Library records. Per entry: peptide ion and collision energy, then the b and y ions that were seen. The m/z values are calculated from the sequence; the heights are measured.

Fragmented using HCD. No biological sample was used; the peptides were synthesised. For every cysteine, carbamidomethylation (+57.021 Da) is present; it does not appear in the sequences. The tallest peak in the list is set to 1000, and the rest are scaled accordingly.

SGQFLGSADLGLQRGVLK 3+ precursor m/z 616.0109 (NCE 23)
[
145.061 40 = b2
273.119 140 = b3
420.188 110 = b4
492.322 20 = y9++
533.272 100 = b5
585.354 30 = y11++
628.870 90 = y12++
657.380 1000 = y13++
713.922 530 = y14++
787.457 710 = y15++
851.486 40 = y16++
879.997 20 = y17++
]

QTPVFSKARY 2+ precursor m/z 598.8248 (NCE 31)
[
182.081 700 = y1
230.114 290 = b2
338.182 30 = y2
386.211 150 = y6++
409.219 170 = y3
435.745 80 = y7++
484.272 1000 = y8++
508.288 30 = b9++
534.795 70 = y9++
537.314 80 = y4
624.346 240 = y5
771.415 440 = y6
870.483 90 = y7
967.536 740 = y8
1068.584 10 = y9
]

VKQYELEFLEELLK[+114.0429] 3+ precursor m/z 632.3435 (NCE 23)
[
228.171 30 = b2
261.156 1000 = y1
308.687 10 = y4++
324.671 10 = b5++
356.229 20 = b3
373.208 30 = y5++
374.240 500 = y2
381.213 40 = b6++
429.750 70 = y6++
445.735 140 = b7++
487.324 130 = y3
503.284 150 = y7++
519.269 170 = b8++
567.806 30 = y8++
575.811 150 = b9++
616.366 180 = y4
624.348 20 = y9++
640.332 140 = b10++
648.335 90 = b5
704.853 420 = b11++
745.409 460 = y5
761.395 520 = b12++
817.937 200 = b13++
834.430 20 = y12++
858.493 220 = y6
890.462 270 = b7
898.477 20 = y13++
1005.562 180 = y7
1037.530 250 = b8
1134.604 40 = y8
1150.614 80 = b9
1279.657 20 = b10
1408.699 60 = b11
1521.784 20 = b12
]

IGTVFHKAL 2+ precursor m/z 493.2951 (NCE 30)
[
132.102 680 = y1
171.113 940 = b2
203.139 310 = y2
272.160 290 = b3
331.234 370 = y3
357.719 140 = y6++
408.242 350 = y7++
427.748 450 = b8++
436.753 730 = y8++
468.293 430 = y4
615.361 630 = y5
714.430 350 = y6
783.451 230 = b7
815.477 320 = y7
854.488 180 = b8
872.499 1000 = y8
]

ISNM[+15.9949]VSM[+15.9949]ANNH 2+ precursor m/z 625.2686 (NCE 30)
[
156.077 160 = y1
201.123 140 = b2
270.120 80 = y2
315.166 130 = b3
384.163 140 = y3
455.200 240 = y4
462.202 270 = b4
468.189 120 = y8++
525.211 150 = y9++
568.727 160 = y10++
602.235 160 = y5
689.267 1000 = y6
788.336 480 = y7
935.371 150 = y8
1049.414 100 = y9
1136.446 100 = y10
]

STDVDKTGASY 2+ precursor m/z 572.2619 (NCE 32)
[
182.081 1000 = y1
189.087 950 = b2
269.113 790 = y2
304.114 870 = b3
340.150 30 = y3
397.172 10 = y4
403.182 90 = b4
438.209 20 = b9++
498.219 100 = y5
518.209 50 = b5
626.314 180 = y6
646.304 20 = b6
741.341 580 = y7
747.352 30 = b7
804.373 40 = b8
840.410 280 = y8
875.411 90 = b9
955.437 500 = y9
962.443 50 = b10
1056.484 10 = y10
]

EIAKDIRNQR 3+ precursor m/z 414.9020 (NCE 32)
[
175.119 50 = y1
243.134 20 = b2
287.164 20 = y4++
303.178 10 = y2
335.692 10 = b6++
343.706 1000 = y5++
401.220 150 = y6++
417.220 50 = y3
465.267 140 = y7++
470.764 10 = b8++
500.786 660 = y8++
557.328 70 = y9++
]

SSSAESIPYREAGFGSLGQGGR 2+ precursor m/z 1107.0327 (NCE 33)
[
175.071 36 = b2
175.119 193 = y1
262.103 36 = b3
289.162 84 = y3
333.140 96 = b4
417.220 108 = y4
462.183 133 = b5
474.242 133 = y5
549.215 157 = b6
587.326 96 = y6
646.329 48 = y13++
662.299 48 = b7
674.358 60 = y7
731.379 120 = y8
759.352 36 = b8
776.387 337 = y15++
832.929 120 = y16++
876.445 1000 = y17++
878.448 72 = y9
935.469 217 = y10
940.966 48 = y18++
976.485 84 = y19++
1006.506 313 = y11
1020.001 48 = y20++
1078.516 108 = b10
1135.549 289 = y12
1207.559 96 = b11
1278.596 48 = b12
1335.618 60 = b13
1454.714 60 = y14
1482.686 84 = b14
1539.707 48 = b15
1551.766 84 = y15
1626.740 48 = b16
1739.823 72 = b17
1796.845 60 = b18
]

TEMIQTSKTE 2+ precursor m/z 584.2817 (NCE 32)
[
148.060 40 = y1
231.098 1000 = b2
249.108 100 = y2
362.138 310 = b3
377.203 110 = y3
403.716 20 = y7++
464.235 120 = y4
475.222 50 = b4
565.283 250 = y5
693.341 240 = y6
806.425 180 = y7
919.455 30 = b8
937.466 190 = y8
]

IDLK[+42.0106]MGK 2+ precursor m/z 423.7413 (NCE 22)
[
147.113 20 = y1
204.134 60 = y2
229.118 370 = b2
309.686 70 = y5++
335.175 140 = y3
342.202 30 = b3
367.199 10 = y6++
505.280 210 = y4
512.308 30 = b4
618.364 750 = y5
643.348 10 = b5
733.391 1000 = y6
]

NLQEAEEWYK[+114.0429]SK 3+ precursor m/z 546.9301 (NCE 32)
[
147.113 160 = y1
228.134 180 = b2
234.145 350 = y2
320.177 50 = y4++
356.193 120 = b3
413.216 40 = y5++
476.283 720 = y3
485.235 130 = b4
556.273 80 = b5
639.346 1000 = y4
685.315 90 = b6
814.358 90 = b7
825.425 450 = y5
954.468 170 = y6
1083.510 90 = y7
1154.548 100 = y8
1283.590 30 = y9
]